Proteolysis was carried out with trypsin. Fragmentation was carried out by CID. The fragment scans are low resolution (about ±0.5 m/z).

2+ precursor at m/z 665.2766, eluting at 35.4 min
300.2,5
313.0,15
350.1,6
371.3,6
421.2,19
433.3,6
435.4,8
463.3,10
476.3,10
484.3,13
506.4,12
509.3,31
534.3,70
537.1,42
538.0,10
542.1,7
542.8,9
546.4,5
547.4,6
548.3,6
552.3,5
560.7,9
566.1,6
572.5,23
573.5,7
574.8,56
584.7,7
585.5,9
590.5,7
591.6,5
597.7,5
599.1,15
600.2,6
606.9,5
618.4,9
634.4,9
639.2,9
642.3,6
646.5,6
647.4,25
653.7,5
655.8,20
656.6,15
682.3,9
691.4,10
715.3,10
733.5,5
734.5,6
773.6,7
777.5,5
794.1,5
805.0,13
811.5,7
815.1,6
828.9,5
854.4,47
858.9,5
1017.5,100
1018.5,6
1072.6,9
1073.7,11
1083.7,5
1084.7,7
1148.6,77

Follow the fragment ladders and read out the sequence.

Neutral mass 1328.539 Da (precursor m/z 665.2766, 2+).

b series read N-terminus first; origin at a proton (1.007):
b(n) 433.3: +432.3 = a gap (residues unknown)
b(n) 691.4: +258.1 = a mass that would fit E + E
b(n) 854.4: +163.0 = Y
b(n) 1017.5: +163.1 = Y
b(n) 1148.6: +131.1 = M
MH+ - H2O - last b ion: 162.9 = Y

That gives <432.3><258.1>YYMY; these steps do not settle the rest.

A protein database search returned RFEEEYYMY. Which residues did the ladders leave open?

432.3 Da is RFE, whose residues add up to 432.212.
258.1 Da is EE, whose residues add up to 258.085.
The whole peptide comes to 1328.538 Da, against 1328.539 measured.

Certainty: very high
What each peak is: {"476.3": "y(3)", "639.2": "y(4)", "433.3": "b(3)", "691.4": "b(5)", "854.4": "b(6)", "1017.5": "b(7)", "509.3": "b(7)^2", "1148.6": "b(8)", "574.8": "b(8)^2", "1018.5": "b(7)+i"}